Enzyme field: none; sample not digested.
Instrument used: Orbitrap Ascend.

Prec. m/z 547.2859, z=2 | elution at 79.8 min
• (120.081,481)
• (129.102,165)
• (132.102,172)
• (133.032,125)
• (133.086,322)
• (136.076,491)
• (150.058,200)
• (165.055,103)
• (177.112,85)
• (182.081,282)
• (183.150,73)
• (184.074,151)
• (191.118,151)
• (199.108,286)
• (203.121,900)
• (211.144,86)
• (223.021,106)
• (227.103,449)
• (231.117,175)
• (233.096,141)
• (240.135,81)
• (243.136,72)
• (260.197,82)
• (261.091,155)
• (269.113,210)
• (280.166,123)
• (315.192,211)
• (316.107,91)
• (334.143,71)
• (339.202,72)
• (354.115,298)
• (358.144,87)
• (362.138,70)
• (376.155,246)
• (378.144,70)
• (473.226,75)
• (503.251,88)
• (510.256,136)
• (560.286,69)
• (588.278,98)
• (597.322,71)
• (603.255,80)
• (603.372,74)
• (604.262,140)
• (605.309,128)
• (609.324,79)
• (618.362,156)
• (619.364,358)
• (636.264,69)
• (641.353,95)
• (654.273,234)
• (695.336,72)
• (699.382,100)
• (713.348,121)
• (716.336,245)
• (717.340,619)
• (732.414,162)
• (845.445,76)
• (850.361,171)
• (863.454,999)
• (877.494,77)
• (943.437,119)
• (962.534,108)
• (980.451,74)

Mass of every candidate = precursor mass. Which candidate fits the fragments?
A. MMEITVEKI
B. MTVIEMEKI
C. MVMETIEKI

Result: C, MVMETIEKI.

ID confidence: high
Ions assigned: 132.102 y1; 260.197 y2; 603.372 y5; 732.414 y6; 863.454 y7; 231.117 b2; 845.445 y7-18; 473.226 b8-17^2; 203.121 a2; 362.138 int(MET)